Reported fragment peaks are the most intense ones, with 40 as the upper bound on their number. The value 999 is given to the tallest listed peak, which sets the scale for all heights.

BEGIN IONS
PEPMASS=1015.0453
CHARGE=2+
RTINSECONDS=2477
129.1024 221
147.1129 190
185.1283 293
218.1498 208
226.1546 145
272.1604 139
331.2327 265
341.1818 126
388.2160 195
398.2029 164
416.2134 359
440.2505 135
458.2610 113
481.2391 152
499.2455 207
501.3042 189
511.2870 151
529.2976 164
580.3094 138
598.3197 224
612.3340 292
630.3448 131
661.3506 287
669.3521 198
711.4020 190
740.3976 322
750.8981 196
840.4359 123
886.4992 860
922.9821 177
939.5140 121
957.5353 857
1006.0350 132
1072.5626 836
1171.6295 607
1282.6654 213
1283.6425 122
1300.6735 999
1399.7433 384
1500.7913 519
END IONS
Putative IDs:
1. IASSGLTVEVDAPKSQDLAK	confident
Formula: C87H149N23O32
Calculated monoisotopic mass: 2028.0739 Da
Precursor error: +1.1 ppm
Backbone bonds with an ion: 12 of 19
Protein match: Keratin, type I cytoskeletal 18 (KRT18, P05783)
Organism: Homo sapiens
Observed mass: 2028.076 Da
Residues whose order the peaks leave open: I1-A2, S4-G5, V10-A12, P13-K14, S15-D17
Identified fragments: 147.1129 (y1) | 218.1498 (y2) | 331.2327 (y3) | 661.3506 (y6) | 886.4992 (y8) | 1171.6295 (y11) | 1300.6735 (y12) | 1399.7433 (y13) | 1500.7913 (y14) | 750.8981 (y14++) | 922.9821 (y18++) | 185.1283 (b2) | 272.1604 (b3) | 416.2134 (b5) | 529.2976 (b6) | 630.3448 (b7) | 129.1024 (y1-H2O) | 1282.6654 (y12-H2O) | 1283.6425 (y12-NH3) | 341.1818 (b4-H2O) | 398.2029 (b5-H2O) | 511.2870 (b6-H2O) | 612.3340 (b7-H2O) | 711.4020 (b8-H2O) | 939.5140 (b10-H2O) | 388.2160 (a5) | 501.3042 (a6) | 1006.0350 (p-H2O++) | 226.1546 (internal PK) | 669.3521 (internal PKSQDL)

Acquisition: The origin of the sample is Homo sapiens. Experimental condition: strain: MCF-7; material: cell lysate; method: SILAC, Q Exactive; silac pair: MCF-7 vs MCF-7 control. Fragmentation used: HCD.